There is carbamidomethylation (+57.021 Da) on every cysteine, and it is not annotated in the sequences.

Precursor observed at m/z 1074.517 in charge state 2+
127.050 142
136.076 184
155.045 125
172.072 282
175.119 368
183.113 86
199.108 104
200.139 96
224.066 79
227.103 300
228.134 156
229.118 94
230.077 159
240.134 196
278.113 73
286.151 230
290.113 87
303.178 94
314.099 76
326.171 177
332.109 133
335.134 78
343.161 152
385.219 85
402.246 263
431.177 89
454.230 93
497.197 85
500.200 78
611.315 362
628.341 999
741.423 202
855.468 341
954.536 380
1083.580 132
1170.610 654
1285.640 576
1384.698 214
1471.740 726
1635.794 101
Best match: GNIDNYSVDSEVNIPEVQR, probability 0.99
Modified residues: none
Formula: C90H142N26O35
Share of listed intensity explained: 90%
Cleavages seen: 13 of 18
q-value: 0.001
Neutral mass: 2147.019 Da
Peak labels: 136.076 is Y immonium; 155.045 is b2-NH3; 172.072 is b2; 175.119 is y1; 199.108 is internal PE-CO; 200.139 is internal NI-CO; 227.103 is internal PE; 228.134 is internal NI; 229.118 is internal ID; 230.077 is internal DN; 278.113 is internal NY; 286.151 is y2-NH3; 303.178 is y2; 314.099 is internal DSE-H2O; 326.171 is internal PEV; 332.109 is internal DSE; 343.161 is internal NID; 385.219 is y3-NH3; 402.246 is y3; 431.177 is internal VDSE; 454.230 is internal NIPE; 497.197 is b5-NH3; 611.315 is y5-NH3; 628.341 is y5; 741.423 is y6; 855.468 is y7; 954.536 is y8; 1083.580 is y9; 1170.610 is y10; 1285.640 is y11; 1384.698 is y12; 1471.740 is y13

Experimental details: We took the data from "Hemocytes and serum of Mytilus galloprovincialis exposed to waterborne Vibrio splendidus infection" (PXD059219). Sampled organism(s): Mytilus galloprovincialis. Conditions of this sample: run type: fraction series; material: hemocytes; tmt mix: 5 control and 5 Vibrio splendidus infected pools; fraction: high pH fraction 1. Proteolytic enzyme: trypsin. The instrument used was LTQ Orbitrap Elite.